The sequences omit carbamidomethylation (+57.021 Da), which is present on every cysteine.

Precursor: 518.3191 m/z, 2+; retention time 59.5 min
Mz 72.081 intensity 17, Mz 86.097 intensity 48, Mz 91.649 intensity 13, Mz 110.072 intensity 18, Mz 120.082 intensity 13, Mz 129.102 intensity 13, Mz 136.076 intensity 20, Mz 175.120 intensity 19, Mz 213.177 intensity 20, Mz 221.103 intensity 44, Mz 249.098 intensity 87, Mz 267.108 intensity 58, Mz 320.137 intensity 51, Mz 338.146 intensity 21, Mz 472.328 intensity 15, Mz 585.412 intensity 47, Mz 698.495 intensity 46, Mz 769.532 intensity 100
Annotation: [(175.12, "y(1) +R"), (472.33, "y(4) +LAL"), (585.41, "y(5) +I"), (698.50, "y(6) +I"), (769.53, "y(7) +A"), (267.11, "b(2) +EH"), (338.15, "b(3) +A"), (249.10, "b(2)-H2O"), (320.14, "b(3)-H2O"), (86.10, "Imm-L/I"), (110.07, "Imm-H")]
Peptide call: EHAIILALR
Estimated confidence: very strong
Other candidates: -
Chemical formula: C47H82N14O12; Theoretical neutral mass: 1034.6237 Da; Precursor error: -0.0 ppm; Backbone bonds with an ion: 5 of 8; Precursor neutral mass: 1034.624 Da; Order taken from the database: E1-H2, L6-L8

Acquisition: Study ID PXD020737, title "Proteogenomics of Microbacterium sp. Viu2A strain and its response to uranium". In terms of species, the sample is from Microbacterium sp. The protease here was trypsin. For these measurements the instrument was Q Exactive HF.